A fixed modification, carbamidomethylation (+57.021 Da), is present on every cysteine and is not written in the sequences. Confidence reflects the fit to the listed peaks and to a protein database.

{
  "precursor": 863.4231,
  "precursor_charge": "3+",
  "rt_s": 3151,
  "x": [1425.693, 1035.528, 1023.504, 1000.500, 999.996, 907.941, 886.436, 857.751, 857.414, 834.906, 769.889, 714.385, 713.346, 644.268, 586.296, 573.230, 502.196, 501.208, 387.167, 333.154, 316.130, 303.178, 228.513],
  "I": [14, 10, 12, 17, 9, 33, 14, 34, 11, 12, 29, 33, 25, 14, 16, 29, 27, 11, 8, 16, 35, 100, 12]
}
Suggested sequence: QGFADAALFEIGPTFHGDKPADQR, 0.90
Calculated monoisotopic mass: 2587.2455 Da
Matched intensity: 95%
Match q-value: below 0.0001
Protein: Phenylalanine--tRNA ligase beta subunit (pheT, Q9A9E5)
Neutral mass: 2587.247 Da
Fragment ions: 303.178 (y2), 316.130 (b3-NH3), 333.154 (b3), 387.167 (b4-NH3), 501.208 (b5-H2O), 502.196 (b5-NH3), 573.230 (b6-NH3), 586.296 (y5), 644.268 (b7-NH3), 713.346 (y13^2), 714.385 (y6), 769.889 (y14^2), 857.414 (precursor-H2O^3), 857.751 (precursor-NH3^3), 886.436 (y8), 907.941 (y16^2), 999.996 (y18^2), 1000.500 (y18^2+i), 1023.504 (y9), 1035.528 (y19^2), 1425.693 (y13)

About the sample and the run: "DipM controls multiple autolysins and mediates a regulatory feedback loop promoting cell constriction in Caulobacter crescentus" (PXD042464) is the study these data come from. The biological source of the sample is Caulobacter vibrioides. Sample conditions: strain: NA1000 derivative; material: cells; extract: anti-FLAG co-immunoprecipitation after formaldehyde crosslinking. Digestion: trypsin. Spectra from Q Exactive Plus, fragmentation method HCD.